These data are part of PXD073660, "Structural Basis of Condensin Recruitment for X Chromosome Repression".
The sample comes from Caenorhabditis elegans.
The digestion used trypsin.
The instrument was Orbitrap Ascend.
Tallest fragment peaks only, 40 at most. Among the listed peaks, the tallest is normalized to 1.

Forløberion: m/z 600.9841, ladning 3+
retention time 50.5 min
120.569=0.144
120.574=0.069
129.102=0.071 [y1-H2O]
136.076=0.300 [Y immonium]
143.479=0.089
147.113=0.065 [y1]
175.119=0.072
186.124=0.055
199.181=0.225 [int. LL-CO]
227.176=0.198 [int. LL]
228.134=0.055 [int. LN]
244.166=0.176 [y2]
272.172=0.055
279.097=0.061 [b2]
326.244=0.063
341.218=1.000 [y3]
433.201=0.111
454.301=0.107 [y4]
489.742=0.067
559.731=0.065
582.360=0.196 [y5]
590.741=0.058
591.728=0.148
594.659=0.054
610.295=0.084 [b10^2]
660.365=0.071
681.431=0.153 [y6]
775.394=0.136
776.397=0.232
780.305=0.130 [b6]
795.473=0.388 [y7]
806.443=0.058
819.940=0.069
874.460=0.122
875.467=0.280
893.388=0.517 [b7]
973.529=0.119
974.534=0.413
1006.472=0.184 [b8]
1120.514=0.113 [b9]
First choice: YDEKEDLLNVQIPPK (0.99)
Modifications: none
Chemical formula: C81H129N19O27
Calculated mass: 1799.9305 Da
Precursor mass error: -0.0 ppm
Backbone bonds with an ion: 10 of 14
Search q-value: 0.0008
From protein: Chromosome condensation protein dpy-27 (dpy-27, P48996)
Position in protein: 64-78
Organism: Caenorhabditis elegans
Observed mass: 1799.930 Da
Order not fixed by the main ion series: Y1-D2, E3-D6